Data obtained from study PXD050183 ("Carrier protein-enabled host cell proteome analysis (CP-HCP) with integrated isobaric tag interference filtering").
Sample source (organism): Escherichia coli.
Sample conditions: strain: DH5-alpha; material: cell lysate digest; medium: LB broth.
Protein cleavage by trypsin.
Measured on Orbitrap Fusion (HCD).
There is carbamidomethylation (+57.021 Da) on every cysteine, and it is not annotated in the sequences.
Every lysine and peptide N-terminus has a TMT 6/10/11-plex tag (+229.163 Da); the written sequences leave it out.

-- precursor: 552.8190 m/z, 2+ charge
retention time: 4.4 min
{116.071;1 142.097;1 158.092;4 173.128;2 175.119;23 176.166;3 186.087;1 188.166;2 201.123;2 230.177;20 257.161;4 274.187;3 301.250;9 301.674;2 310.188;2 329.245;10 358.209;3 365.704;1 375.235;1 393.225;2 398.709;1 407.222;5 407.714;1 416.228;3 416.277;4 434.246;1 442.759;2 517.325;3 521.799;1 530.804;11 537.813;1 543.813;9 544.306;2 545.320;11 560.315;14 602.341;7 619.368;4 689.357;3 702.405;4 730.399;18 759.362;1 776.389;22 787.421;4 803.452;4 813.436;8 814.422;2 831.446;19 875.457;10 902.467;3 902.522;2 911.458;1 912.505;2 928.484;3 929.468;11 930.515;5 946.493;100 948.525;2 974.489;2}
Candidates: {"VSEGQTVR": "99%"}
Modifications: only the fixed ones | Calculated monoisotopic mass: 1103.6138 Da | Mass error: +8.7 ppm | Explained intensity: 50% | Protein: Large ribosomal subunit protein bL21 (rplU, P0AG49) | Stretches of unproven order: none
Peak annotations: 158.092 (y_1-NH3) | 173.128 (int. TV-CO) | 175.119 (y_1) | 186.087 (int. GQ) | 201.123 (int. TV) | 257.161 (y_2-NH3) | 274.187 (y_2) | 301.250 (a_1) | 329.245 (b_1) | 358.209 (y_3-NH3) | 375.235 (y_3) | 416.277 (b_2) | 517.325 (a_3) | 543.813 (parent-H2O²⁺) | 544.306 (parent-NH3²⁺) | 545.320 (b_3) | 560.315 (y_5) | 602.341 (b_4) | 689.357 (y_6) | 702.405 (a_5) | 730.399 (b_5) | 759.362 (y_7-NH3) | 776.389 (y_7) | 803.452 (a_6) | 813.436 (b_6-H2O) | 814.422 (b_6-NH3) | 831.446 (b_6) | 902.522 (a_7) | 912.505 (b_7-H2O) | 930.515 (b_7)